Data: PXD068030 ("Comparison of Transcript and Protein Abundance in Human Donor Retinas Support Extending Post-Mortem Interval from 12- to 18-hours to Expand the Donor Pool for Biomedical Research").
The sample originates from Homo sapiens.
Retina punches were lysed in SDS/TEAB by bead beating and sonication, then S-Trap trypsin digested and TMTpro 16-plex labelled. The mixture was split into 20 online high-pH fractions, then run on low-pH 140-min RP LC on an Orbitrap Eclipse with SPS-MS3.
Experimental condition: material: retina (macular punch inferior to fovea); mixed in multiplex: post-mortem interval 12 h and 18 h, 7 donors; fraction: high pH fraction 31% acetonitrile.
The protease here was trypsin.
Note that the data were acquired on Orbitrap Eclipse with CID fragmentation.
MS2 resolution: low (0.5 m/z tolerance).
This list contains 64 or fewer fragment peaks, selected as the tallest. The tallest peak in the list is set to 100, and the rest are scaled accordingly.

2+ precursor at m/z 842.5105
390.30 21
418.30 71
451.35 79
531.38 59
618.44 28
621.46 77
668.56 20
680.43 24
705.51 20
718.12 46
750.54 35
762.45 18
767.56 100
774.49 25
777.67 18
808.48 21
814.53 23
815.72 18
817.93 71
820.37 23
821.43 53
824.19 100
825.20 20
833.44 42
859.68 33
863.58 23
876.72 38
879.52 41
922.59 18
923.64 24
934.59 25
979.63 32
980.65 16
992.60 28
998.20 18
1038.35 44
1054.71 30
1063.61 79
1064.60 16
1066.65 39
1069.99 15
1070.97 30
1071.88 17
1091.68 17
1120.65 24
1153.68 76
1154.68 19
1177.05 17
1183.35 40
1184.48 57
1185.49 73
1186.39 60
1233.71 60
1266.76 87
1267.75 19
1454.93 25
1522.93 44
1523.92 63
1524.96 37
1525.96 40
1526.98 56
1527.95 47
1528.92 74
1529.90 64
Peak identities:
390.30: a1
418.30: b1
451.35: y1
531.38: b2
618.44: b3
621.46: y3
705.51: b4
750.54: y4
762.45: b5
821.43: y5
833.44: precursor-H2O++
863.58: b6
922.59: y6
934.59: b7
979.63: y7
980.65: y7 13C
1063.61: b8
1064.60: b8 13C
1066.65: y8
1120.65: b9
1153.68: y9
1154.68: y9 13C
1233.71: b10
1266.76: y10
1267.75: y10 13C
Top candidate: (tmtpro)-LLSSGTAEGLK(tmtpro) (high)
Calculated mass: 1683.0064 Da
Bond coverage: 10 of 10
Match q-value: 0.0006
Source protein: IgLON family member 5 (IGLON5, A6NGN9)
Location: 256-266
Organism: Homo sapiens